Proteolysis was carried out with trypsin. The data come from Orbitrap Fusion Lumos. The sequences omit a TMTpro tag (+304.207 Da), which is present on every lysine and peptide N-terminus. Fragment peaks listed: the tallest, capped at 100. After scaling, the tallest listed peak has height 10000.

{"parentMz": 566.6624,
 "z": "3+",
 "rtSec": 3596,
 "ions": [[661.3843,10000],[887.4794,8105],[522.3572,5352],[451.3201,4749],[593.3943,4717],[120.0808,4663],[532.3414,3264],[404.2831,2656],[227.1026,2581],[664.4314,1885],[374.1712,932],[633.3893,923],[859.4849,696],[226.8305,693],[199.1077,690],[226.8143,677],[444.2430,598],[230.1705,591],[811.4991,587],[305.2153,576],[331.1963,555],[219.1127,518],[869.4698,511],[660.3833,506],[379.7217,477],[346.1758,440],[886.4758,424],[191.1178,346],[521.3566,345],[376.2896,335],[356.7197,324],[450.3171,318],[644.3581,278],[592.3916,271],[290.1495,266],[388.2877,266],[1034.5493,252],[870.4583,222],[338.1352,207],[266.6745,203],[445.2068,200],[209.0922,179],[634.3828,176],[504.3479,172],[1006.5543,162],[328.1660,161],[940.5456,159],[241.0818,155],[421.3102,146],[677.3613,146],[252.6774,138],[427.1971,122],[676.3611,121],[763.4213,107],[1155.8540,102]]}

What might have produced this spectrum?
VQQ[+0.9840]PEFAAAK
Certainty: very strong
Next best: -

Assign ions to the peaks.
120.0808 -> immonium F, 191.1178 -> internal FA-28, 199.1077 -> internal Q[+0.9840]P-28, 219.1127 -> internal FA, 227.1026 -> internal Q[+0.9840]P, 290.1495 -> internal FAA, 305.2153 -> cleaved tag, 374.1712 -> internal PEF, 376.2896 -> a1, 404.2831 -> b1, 445.2068 -> internal PEFA, 451.3201 -> y1, 504.3479 -> a2, 522.3572 -> y2, 532.3414 -> b2, 593.3943 -> y3, 633.3893 -> a3, 644.3581 -> b3-17, 661.3843 -> b3, 664.4314 -> y4, 811.4991 -> y5, 859.4849 -> a5, 869.4698 -> b5-18, 870.4583 -> b5-17, 887.4794 -> b5, 940.5456 -> y6, 1006.5543 -> a6, 1034.5493 -> b6

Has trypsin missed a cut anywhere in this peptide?
None present.

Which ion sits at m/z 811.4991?
That peak, m/z 811.4991, is y5: the last 5 residues (FAAAK), charge 1+.

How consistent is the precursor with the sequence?
Calculation gives m/z 566.6621, hence an error of +0.5 ppm.